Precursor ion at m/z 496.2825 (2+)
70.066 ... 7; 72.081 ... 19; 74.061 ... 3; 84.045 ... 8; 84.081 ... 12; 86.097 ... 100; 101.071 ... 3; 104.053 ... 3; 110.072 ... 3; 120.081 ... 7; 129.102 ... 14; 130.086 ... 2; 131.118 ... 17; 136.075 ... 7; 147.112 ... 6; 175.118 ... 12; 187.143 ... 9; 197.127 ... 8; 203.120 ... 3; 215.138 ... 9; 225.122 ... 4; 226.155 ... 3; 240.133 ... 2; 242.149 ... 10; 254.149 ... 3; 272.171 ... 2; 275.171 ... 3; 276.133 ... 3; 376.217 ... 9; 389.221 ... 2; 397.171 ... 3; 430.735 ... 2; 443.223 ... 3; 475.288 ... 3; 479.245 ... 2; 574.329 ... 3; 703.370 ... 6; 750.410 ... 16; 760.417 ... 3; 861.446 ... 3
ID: LQFQVTQK (confidence 99%)
Modifications: none; Cleavages seen: 6 of 7; Species: Saccharomyces cerevisiae; Precursor neutral mass: 990.550 Da; Order not fixed by the main ion series: L1-Q2
Peak assignments: 72.081 is imm. V, 74.061 is imm. T, 84.045 is imm. Q-17, 84.081 is imm. K-17, 86.097 is imm. L/I, 101.071 is imm. Q, 120.081 is imm. F, 129.102 is y1-18, 130.086 is y1-17, 147.112 is y1, 225.122 is b2-17, 242.149 is b2, 275.171 is y2, 276.133 is int. QF, 376.217 is y3, 389.221 is b3, 430.735 is y7-18(2+), 475.288 is y4, 750.410 is y6, 861.446 is y7-17

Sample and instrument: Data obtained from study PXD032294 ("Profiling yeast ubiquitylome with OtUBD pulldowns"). Derived from Saccharomyces cerevisiae. Recorded for this sample: material: whole cell lysate, affinity pulldown eluate; medium: YPD; time: mid-exponential phase. Proteins were subjected to digestion with trypsin. Data acquired on Q Exactive.